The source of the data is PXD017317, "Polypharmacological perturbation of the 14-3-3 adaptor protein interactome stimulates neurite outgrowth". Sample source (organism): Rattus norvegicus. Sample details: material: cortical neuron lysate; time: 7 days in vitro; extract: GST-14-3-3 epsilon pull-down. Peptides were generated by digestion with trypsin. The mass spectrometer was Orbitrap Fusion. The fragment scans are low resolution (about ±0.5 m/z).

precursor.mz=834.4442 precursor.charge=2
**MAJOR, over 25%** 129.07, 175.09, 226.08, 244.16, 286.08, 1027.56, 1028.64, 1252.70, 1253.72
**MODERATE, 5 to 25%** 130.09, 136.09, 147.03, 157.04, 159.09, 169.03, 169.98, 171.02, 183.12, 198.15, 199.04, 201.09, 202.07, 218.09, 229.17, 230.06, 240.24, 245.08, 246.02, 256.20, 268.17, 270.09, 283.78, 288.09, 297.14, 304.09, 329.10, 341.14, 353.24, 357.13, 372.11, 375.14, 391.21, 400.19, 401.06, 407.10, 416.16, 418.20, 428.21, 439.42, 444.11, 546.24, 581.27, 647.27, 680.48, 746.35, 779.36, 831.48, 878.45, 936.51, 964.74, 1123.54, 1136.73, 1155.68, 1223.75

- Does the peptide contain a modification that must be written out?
  Negative.

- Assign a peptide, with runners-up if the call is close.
  AGISSPQPVALTGAGWR, near certain, 99%

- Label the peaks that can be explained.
  y10 1027.56; y12 1252.70; y10 iso1 1028.64; y12 iso1 1253.72; b2 129.07; y1 175.09; y1-H2O 157.04; y8 831.48; imm. W 159.09; y3 418.20; b4 329.10; y5 546.24; y11 1155.68; y6 647.27; b5 416.16; y3-H2O 400.19

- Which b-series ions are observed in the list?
  b2, b4 and b5.